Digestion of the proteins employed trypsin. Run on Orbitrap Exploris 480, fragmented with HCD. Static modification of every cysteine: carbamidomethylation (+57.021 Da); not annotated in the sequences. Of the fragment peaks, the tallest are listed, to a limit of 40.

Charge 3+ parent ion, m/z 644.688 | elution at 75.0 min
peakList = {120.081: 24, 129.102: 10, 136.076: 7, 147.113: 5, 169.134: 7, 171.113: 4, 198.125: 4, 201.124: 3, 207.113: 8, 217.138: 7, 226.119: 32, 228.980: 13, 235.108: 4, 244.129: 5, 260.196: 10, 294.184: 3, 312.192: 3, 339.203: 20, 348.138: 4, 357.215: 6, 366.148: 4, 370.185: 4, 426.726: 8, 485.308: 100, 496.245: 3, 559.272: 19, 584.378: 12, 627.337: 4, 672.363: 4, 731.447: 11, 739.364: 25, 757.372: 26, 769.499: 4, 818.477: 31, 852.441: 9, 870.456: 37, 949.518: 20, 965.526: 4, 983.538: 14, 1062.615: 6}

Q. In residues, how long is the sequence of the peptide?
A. Residue count: 17.

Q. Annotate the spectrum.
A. [(120.081, "imm(F)"), (129.102, "y1-H2O"), (147.113, "y1"), (201.124, "internal LS"), (207.113, "internal SF-CO"), (226.119, "b2-H2O"), (235.108, "internal SF"), (244.129, "b2"), (260.196, "y2"), (294.184, "internal PTI-H2O"), (312.192, "internal PTI"), (339.203, "b3-H2O"), (348.138, "internal MSF-H2O"), (357.215, "b3"), (366.148, "internal MSF"), (370.185, "b7-H2O 2+"), (426.726, "b8-H2O 2+"), (485.308, "y4"), (559.272, "b5"), (584.378, "y5"), (731.447, "y6"), (739.364, "b7-H2O"), (757.372, "b7"), (818.477, "y7"), (852.441, "b8-H2O"), (870.456, "b8"), (949.518, "y8"), (965.526, "b9-H2O"), (983.538, "b9")]

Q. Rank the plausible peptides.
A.
- DKLSDPTILMSFVPQIK (99%)